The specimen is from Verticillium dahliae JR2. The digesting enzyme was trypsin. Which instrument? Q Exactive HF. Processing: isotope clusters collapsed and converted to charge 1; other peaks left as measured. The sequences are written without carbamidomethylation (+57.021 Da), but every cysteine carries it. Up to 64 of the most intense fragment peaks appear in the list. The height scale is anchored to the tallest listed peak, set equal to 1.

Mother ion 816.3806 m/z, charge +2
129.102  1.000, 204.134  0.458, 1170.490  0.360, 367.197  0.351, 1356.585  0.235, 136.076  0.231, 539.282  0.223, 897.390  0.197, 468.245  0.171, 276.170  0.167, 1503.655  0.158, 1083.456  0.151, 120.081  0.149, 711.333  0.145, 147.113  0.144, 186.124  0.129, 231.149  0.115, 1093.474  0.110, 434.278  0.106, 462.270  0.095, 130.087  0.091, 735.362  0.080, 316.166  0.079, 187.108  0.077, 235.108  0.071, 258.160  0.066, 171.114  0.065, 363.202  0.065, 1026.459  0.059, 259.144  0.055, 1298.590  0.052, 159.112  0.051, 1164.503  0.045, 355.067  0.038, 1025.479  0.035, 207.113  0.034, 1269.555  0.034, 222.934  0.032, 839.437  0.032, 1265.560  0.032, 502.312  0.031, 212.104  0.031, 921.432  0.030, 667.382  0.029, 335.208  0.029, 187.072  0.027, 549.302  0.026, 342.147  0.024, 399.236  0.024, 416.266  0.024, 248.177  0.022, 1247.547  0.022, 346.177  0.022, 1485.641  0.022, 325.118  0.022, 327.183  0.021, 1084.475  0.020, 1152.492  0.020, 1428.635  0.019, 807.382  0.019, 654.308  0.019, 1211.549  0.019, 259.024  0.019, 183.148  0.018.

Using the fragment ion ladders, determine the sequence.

For precursor m/z 816.3806 and charge 2+: neutral mass 1630.747 Da.

The y ions, taken from the C-terminus, build up from water plus a proton (19.018):
y1 147.113: +128.095 = K
y2 204.134: +57.021 = G
y3 367.197: +163.063 = Y
y4 468.245: +101.048 = T
y5 539.282: +71.037 = A
y6 654.308: +115.026 = D
y7 711.333: +57.025 = G
y9 897.390: +186.057 = a gap consistent with A + D, or E + G
y(n) 1083.456: +186.066 = a gap consistent with W, or A + D, or E + G
y(n) 1170.490: +87.034 = S
y(n) 1269.555: +99.065 = V
y(n) 1356.585: +87.030 = S
y(n) 1503.655: +147.070 = F
Remainder from the last y ion to MH+: 128.10 = K

In the b series, reading runs from the N-terminus and begins at a proton (1.007):
b2 276.170: +275.163 = a gap consistent with F + K
b3 363.202: +87.032 = S
b4 462.270: +99.068 = V
b5 549.302: +87.032 = S
b(n) 735.362: +186.060 = a gap consistent with W, or A + D, or E + G
b(n) 921.432: +186.070 = a gap consistent with W, or A + D, or E + G
b(n) 1093.474: +172.042 = a gap consistent with D + G
b(n) 1164.503: +71.029 = A
b(n) 1265.560: +101.057 = T
b(n) 1428.635: +163.075 = Y
b(n) 1485.641: +57.006 = G
What is left from the last b ion to MH+ less water: 128.10 = K

From these steps alone: KFSVS<186.060><186.070>GDATYGK.

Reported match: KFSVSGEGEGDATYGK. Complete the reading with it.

- GE: calculated 186.064, observed 186.060
- GE: calculated 186.064, observed 186.070
Its calculated mass is 1630.747 Da, and the precursor gives 1630.747.

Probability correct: 99%
Peak annotations: y1 = 147.113, y2 = 204.134, y3 = 367.197, y4 = 468.245, y5 = 539.282, y6 = 654.308, y7 = 711.333, y9 = 897.390, y11 = 1083.456, y12 = 1170.490, y13 = 1269.555, y14 = 1356.585, y15 = 1503.655, b2 = 276.170, b3 = 363.202, b4 = 462.270, b5 = 549.302, b7 = 735.362, b9 = 921.432, b11 = 1093.474, b12 = 1164.503, b13 = 1265.560, b14 = 1428.635, b15 = 1485.641, y1-H2O = 129.102, y1-NH3 = 130.087, y2-H2O = 186.124, y2-NH3 = 187.108, b2-H2O = 258.160, b2-NH3 = 259.144, b3-NH3 = 346.177, b13-H2O = 1247.547, a2 = 248.177, a3 = 335.208, a4 = 434.278, precursor-H2O++ = 807.382, GE internal = 187.072, FS-CO internal = 207.113, FS internal = 235.108, immonium F = 120.081, immonium Y = 136.076